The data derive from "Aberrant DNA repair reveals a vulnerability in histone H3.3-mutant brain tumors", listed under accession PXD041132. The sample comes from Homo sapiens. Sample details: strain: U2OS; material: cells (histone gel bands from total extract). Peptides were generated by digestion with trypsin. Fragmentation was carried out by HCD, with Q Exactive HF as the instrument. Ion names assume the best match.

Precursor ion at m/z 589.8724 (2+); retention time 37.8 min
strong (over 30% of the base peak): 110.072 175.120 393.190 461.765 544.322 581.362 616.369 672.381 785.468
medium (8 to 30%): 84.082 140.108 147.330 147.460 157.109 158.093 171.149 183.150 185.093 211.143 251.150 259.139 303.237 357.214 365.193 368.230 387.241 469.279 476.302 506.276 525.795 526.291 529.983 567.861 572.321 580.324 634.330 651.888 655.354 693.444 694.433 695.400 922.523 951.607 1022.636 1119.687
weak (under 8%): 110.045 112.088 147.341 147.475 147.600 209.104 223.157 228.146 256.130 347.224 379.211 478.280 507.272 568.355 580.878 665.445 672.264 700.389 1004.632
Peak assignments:
175.120 → y1 +R
951.607 → y7
476.302 → y7++
1022.636 → y8 +A
228.146 → b2 +RA
693.444 → b5 +PK(prop)K(prop)
347.224 → b5++
1004.632 → b8 +PLT
157.109 → y1-H2O
158.093 → y1-NH3
259.139 → y2-NH3
469.279 → y4-NH3
387.241 → b6-NH3++
665.445 → a5
580.878 → prec-H2O++
581.362 → prec-NH3++
112.088 → immonium R-NH3
Best hit: RAPK(prop)K(prop)PLTR
Estimated confidence: good, 90%
Mods: propionylation on K4 and propionylation on K5
Chemical formula: C53H95N17O13
Calculated monoisotopic mass: 1177.7295 Da
Mass error: +0.6 ppm
Share of listed intensity explained: 28%
Bond coverage: 4 of 8
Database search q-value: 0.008
Protein match: Lamina-associated polypeptide 2, isoforms beta/gamma (TMPO, P42167)
Location: 320-328
Taxon: Homo sapiens
Measured neutral mass: 1177.730 Da